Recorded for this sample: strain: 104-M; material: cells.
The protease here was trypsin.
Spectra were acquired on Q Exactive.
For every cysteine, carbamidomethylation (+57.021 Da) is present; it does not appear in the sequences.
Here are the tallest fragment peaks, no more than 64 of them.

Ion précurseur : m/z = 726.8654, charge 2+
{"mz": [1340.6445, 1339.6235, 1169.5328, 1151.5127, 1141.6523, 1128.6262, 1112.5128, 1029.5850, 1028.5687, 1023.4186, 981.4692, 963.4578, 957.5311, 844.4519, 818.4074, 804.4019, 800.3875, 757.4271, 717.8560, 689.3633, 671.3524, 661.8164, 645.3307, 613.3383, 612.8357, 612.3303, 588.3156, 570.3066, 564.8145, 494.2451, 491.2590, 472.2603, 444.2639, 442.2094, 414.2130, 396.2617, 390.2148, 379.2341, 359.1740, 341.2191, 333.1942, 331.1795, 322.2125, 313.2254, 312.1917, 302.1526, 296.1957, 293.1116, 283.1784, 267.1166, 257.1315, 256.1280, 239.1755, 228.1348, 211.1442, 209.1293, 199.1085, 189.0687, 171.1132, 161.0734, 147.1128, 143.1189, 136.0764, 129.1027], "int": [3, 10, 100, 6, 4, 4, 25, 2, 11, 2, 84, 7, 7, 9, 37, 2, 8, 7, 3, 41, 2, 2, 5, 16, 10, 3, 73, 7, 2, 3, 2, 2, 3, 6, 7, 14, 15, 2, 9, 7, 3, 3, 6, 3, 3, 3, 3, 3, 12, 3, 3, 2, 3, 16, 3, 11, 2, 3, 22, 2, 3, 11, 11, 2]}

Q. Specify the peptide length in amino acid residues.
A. It has 13 residues.

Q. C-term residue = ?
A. The residue is lysine (K).

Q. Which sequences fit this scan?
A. LGIGMYETPTGWK
Match confidence: confident

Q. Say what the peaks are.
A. y_1-H2O at 129.1027, immonium Y at 136.0764, a_2 at 143.1189, y_1 at 147.1128, int GM-CO at 161.0734, b_2 at 171.1132, int GM at 189.0687, int TP at 199.1085, int GIG at 228.1348, int PTG at 256.1280, int YE at 293.1116, int IGM at 302.1526, a_4 at 313.2254, y_2 at 333.1942, b_4 at 341.2191, int GIGM at 359.1740, y_3 at 390.2148, int PTGW at 442.2094, a_5 at 444.2639, b_5 at 472.2603, y_4 at 491.2590, y_5-H2O at 570.3066, y_5 at 588.3156, y_6-H2O at 671.3524, y_6 at 689.3633, precursor-H2O(2+) at 717.8560, y_7 at 818.4074, y_8-H2O at 963.4578, y_8 at 981.4692, y_9 at 1112.5128, y_10-H2O at 1151.5127, y_10 at 1169.5328

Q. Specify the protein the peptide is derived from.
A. phosphoglucomutase (alpha-D-glucose-1,6-bisphosphate-dependent) (pgm, Q57FV8), residues 335 to 347.